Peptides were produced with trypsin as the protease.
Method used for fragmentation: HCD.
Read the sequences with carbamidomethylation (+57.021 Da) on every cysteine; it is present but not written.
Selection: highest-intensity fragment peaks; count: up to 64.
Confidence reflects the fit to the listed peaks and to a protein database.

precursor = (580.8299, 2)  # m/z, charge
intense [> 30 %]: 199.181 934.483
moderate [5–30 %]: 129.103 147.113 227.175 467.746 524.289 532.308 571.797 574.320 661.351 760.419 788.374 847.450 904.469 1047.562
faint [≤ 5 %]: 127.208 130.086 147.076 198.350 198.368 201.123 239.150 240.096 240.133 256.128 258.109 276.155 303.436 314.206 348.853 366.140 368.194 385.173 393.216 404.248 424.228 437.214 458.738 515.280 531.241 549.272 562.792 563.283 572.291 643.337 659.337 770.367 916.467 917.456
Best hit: IISSVEQKEK (confident)
Modified residues: none | Chemical formula: C50H89N13O18 | Calculated monoisotopic mass: 1159.6449 Da | Backbone bonds with an ion: 9 of 9 | Neutral mass: 1159.645 Da | Order taken from the database: none
Peak assignments: 147.113 = y1+; 276.155 = y2+; 404.248 = y3+; 532.308 = y4+; 661.351 = y5+; 760.419 = y6+; 847.450 = y7+; 424.228 = y7++; 934.483 = y8+; 467.746 = y8++; 1047.562 = y9+; 524.289 = y9++; 227.175 = b2+; 314.206 = b3+; 129.103 = y1-H2O+; 130.086 = y1-NH3+; 515.280 = y4-NH3+; 643.337 = y5-H2O+; 916.467 = y8-H2O+; 917.456 = y8-NH3+; 458.738 = y8-H2O++; 199.181 = a2+; 201.123 = internal IS; 240.096 = internal EQ-H2O; 258.109 = internal EQ